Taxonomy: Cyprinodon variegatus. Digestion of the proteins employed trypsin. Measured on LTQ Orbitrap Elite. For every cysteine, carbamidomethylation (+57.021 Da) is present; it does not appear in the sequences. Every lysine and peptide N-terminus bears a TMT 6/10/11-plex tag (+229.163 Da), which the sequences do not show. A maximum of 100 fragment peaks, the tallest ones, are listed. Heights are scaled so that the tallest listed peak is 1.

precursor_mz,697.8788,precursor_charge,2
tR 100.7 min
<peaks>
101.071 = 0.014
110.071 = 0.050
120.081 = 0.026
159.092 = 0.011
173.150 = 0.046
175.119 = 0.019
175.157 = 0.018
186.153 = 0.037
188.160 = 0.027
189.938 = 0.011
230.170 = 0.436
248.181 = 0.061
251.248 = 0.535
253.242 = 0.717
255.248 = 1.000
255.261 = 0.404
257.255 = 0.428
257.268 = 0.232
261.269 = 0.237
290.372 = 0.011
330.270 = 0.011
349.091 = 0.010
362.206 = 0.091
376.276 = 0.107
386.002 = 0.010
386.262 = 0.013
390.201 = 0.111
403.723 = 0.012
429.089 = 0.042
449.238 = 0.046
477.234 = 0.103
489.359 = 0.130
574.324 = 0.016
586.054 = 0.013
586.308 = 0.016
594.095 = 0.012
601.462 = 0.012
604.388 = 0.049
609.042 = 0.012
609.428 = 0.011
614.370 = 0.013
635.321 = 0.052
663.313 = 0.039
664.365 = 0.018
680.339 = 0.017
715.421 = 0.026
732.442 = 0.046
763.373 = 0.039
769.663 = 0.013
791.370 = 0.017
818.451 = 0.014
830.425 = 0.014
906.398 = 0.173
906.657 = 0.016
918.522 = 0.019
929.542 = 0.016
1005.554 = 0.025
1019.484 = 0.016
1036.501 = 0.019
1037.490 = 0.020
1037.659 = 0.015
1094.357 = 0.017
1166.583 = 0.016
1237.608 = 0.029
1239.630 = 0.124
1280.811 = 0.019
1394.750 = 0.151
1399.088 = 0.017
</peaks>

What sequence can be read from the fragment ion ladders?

The precursor appears at m/z 697.8788 with charge 2+; its neutral mass is 1393.743 Da.

y ions, from the C-terminus, starting at water plus a proton (19.018):
y1 376.276: +357.258 = K(+229.16)
y2 489.359: +113.083 = L/I
y3 604.388: +115.029 = D
y4 732.442: +128.054 = Q
y5 918.522: +186.080 = W
y6 1005.554: +87.032 = S
Subtract the last y ion from the whole peptide (MH+): 389.20 = C(+57.02) with the terminal +229.16

We read the b series from the N-terminus, starting from a proton (1.007):
b1 390.201: +389.194 = C(+57.02) with the terminal +229.16
b2 477.234: +87.033 = S
b3 663.313: +186.079 = W
b4 791.370: +128.057 = Q
b5 906.398: +115.028 = D
b6 1019.484: +113.086 = L/I
What is left from the last b ion to MH+ less water: 357.26 = K(+229.16)

This spectrum was matched to CSWQDLK, which has a computed mass of 1393.743 Da. The steps do not tell L from I, so the letters chosen there are not shown by the ladders.

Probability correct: 99%
Peak assignments: y1+ (376.276), y2+ (489.359), y3+ (604.388), y4+ (732.442), y5+ (918.522), y6+ (1005.554), b1+ (390.201), b2+ (477.234), b3+ (663.313), b4+ (791.370), b5+ (906.398), b6+ (1019.484), y4-NH3+ (715.421), a1+ (362.206), a2+ (449.238), a3+ (635.321), a4+ (763.373), precursor+ (1394.750), immonium Q (101.071), immonium W (159.092), intact tag (230.170)